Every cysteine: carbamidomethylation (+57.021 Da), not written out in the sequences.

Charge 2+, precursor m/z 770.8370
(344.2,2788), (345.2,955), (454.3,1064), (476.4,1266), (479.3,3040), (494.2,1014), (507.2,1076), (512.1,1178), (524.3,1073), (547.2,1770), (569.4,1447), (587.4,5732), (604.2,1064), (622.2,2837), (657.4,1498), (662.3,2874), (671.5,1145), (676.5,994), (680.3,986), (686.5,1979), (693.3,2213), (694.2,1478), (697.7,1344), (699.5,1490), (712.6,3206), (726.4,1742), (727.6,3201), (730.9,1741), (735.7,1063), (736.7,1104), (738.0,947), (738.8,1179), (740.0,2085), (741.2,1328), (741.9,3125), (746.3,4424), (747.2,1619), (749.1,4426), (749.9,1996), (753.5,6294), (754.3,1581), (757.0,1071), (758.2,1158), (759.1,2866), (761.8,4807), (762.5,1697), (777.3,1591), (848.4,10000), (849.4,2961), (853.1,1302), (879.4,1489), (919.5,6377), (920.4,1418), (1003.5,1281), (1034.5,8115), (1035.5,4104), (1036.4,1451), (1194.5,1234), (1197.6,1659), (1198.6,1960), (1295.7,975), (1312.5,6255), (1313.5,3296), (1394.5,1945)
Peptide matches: {"VEDYDAADDAELSK": "secure, 99%"}
Molecular formula: C64H97N15O29; Monoisotopic mass: 1539.6577 Da; Precursor mass error: +1.2 ppm; Explained intensity: 51%; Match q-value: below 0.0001; Source protein: Basal cell adhesion molecule (BCAM, A0A8C0RAP6); Location: 339-352; Taxon: Canis lupus
Annotated peaks:
- 344.2: b3
- 476.4: y4
- 507.2: b4
- 547.2: y5
- 604.2: b5-H2O
- 622.2: b5
- 662.3: y6
- 693.3: b6
- 746.3: b7-H2O
- 747.2: b7-H2O 13C
- 761.8: parent-H2O^2+
- 777.3: y7
- 848.4: y8
- 849.4: y8 13C
- 879.4: b8
- 919.5: y9
- 920.4: y9 13C
- 1034.5: y10
- 1035.5: y10 13C
- 1194.5: b11
- 1197.6: y11
- 1312.5: y12
- 1313.5: y12 13C
- 1394.5: b13

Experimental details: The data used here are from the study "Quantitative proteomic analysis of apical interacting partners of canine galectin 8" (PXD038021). Source organism: Canis lupus familiaris. Experimental condition: treatment: GST-galectin 8 pull-down; extract: apical biotinylation and two-step affinity purification. For digestion, trypsin was used. The instrument was LTQ Orbitrap Elite, and the fragmentation method was CID. Fragments were measured at unit resolution, so match them within 0.5 m/z.